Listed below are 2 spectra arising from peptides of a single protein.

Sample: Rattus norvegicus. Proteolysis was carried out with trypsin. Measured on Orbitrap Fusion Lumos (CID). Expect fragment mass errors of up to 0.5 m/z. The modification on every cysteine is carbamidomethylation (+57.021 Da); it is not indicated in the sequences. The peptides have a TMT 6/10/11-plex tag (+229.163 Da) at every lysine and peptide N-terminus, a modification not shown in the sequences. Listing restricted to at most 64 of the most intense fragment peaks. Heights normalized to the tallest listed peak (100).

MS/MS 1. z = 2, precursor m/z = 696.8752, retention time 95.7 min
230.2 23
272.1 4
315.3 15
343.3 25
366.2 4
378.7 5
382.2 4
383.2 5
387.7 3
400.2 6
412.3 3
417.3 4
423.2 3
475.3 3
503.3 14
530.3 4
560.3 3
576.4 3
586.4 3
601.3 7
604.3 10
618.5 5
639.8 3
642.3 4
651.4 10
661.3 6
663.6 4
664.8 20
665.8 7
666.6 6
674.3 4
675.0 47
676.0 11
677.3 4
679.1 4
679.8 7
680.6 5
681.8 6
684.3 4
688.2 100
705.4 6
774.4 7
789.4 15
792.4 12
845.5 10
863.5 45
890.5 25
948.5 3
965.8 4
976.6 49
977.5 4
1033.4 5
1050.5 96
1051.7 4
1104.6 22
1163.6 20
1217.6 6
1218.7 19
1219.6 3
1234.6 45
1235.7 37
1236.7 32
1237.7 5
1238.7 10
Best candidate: ICTTSAIQNR - 0.99
Explained peaks:
ion	m/z
y2-NH3	272.1
a1	315.3
b1	343.3
y3-NH3	400.2
y3	417.3
a2	475.3
b2	503.3
y4	530.3
a3	576.4
b3-H2O	586.4
y5	601.3
b3	604.3
a4	677.3
parent-H2O++	688.2
b4	705.4
b5-H2O	774.4
y7	789.4
b5	792.4
b6-H2O	845.5
b6	863.5
y8	890.5
b7	976.6
b7 isotope	977.5
y9-NH3	1033.4
y9	1050.5
y9 isotope	1051.7
b8	1104.6
b9	1218.7
b9 isotope	1219.6

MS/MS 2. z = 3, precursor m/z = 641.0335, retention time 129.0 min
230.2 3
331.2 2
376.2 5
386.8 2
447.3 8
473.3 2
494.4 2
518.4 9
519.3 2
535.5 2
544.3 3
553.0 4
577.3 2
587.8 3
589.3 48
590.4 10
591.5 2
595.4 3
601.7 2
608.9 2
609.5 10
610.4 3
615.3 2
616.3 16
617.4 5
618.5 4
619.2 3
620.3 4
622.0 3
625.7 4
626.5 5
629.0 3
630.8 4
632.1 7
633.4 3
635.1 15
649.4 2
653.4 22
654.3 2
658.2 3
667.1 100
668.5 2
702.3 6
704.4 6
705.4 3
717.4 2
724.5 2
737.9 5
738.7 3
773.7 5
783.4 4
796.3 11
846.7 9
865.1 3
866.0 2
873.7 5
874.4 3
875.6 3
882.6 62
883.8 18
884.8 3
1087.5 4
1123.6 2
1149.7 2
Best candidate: TIGDRFGGALDAAAK - 0.99
Explained peaks:
ion	m/z
b1	331.2
y1	376.2
b5++	386.8
y2	447.3
y3	518.4
y3 isotope	519.3
b9++	553.0
y4	589.3
y4 isotope	590.4
b10++	609.5
b4	616.3
b4 isotope	617.4
parent-H2O+++	635.1
y11++	653.4
b11++	667.1
y5	704.4
y5 isotope	705.4
b13++	737.9
y14++	796.3
b9-NH3	1087.5
y10	1149.7

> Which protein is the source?
ATP-citrate synthase (Acly, P16638).

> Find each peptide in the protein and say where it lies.
ICTTSAIQNR (19-28), TIGDRFGGALDAAAK (929-943).

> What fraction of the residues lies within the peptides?
25 of 1100 residues; coverage 2%.